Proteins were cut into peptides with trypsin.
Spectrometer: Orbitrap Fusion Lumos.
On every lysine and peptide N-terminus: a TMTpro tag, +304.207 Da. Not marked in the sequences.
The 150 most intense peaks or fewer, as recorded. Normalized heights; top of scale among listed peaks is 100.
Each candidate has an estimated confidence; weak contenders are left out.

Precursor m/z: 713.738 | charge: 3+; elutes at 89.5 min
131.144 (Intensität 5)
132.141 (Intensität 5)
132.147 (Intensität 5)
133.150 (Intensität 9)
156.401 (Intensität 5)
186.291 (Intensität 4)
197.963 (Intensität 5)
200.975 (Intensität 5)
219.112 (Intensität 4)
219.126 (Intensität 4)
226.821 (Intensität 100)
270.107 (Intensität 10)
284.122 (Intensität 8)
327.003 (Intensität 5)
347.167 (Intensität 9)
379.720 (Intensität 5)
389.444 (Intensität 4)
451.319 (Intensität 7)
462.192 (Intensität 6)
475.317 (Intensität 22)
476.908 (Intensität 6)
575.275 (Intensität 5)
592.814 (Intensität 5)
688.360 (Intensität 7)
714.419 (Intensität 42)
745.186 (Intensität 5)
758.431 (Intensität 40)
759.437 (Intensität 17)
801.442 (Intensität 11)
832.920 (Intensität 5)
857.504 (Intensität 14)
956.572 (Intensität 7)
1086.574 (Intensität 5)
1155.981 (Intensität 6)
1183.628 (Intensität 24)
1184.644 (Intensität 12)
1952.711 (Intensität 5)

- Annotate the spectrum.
  347.167 is y3 | 462.192 is y4 | 575.275 is y5 | 688.360 is y6 | 801.442 is y7 | 1086.574 is y10 | 1183.628 is y11 | 475.317 is b2 | 758.431 is b5 | 857.504 is b6 | 956.572 is b7 | 270.107 is int PGD | 284.122 is int PAD | 131.144 is tag reporter | 132.141 is tag reporter | 132.147 is tag reporter | 133.150 is tag reporter | 759.437 is b5+i

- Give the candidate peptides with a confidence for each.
  GLPADVVPGDILLLDDGR
Reliability: 99%
Other possibilities: none

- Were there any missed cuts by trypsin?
  Missed cleavages: none.

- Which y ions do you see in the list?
  y3, y4, y5, y6, y7, y10 and y11.

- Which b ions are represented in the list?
  b2, b5, b6 and b7.